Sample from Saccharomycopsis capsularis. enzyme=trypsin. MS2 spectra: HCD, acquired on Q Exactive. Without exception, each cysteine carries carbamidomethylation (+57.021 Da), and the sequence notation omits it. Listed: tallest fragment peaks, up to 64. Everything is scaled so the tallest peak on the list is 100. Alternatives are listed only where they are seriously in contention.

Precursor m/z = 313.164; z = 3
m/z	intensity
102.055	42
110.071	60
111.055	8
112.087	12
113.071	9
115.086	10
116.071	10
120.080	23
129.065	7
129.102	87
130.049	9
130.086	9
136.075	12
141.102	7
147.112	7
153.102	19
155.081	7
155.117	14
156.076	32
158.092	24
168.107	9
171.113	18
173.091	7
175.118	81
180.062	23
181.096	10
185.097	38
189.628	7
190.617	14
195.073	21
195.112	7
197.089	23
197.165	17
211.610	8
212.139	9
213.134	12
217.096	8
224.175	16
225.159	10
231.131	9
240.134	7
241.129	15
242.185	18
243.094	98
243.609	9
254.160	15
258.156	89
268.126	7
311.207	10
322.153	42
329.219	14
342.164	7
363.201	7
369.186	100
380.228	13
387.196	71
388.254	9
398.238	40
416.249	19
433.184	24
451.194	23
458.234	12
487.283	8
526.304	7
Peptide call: KLSSAEM(+15.99)R
Est. probability: 99%
Could also be: none found
Mods: oxidation on M7
Chemical formula: C37H68N12O14S
Calculated monoisotopic mass: 936.4699 Da
Matched intensity: 40%
Cleavages seen: 6 of 7
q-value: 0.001
Protein match: Translation elongation factor EF-3 (DASC09_002270, A0AAV5QDZ7)
Position in protein: 1015-1022
Precursor neutral mass: 936.470 Da
Residues whose order the peaks leave open: K1-L2
Annotation: 175.118: y(1)+ | 322.153: y(2)+ | 451.194: y(3)+ | 242.185: b(2)+ | 329.219: b(3)+ | 416.249: b(4)+ | 487.283: b(5)+ | 158.092: y(1)-NH3+ | 258.156: y(2)-CH4SO+ | 387.196: y(3)-CH4SO+ | 433.184: y(3)-H2O+ | 217.096: y(3)-H2O++ | 458.234: y(4)-CH4SO+ | 224.175: b(2)-H2O+ | 225.159: b(2)-NH3+ | 311.207: b(3)-H2O+ | 398.238: b(4)-H2O+ | 388.254: a(4)+ | 102.055: imm(E) | 112.087: imm(R-NH3)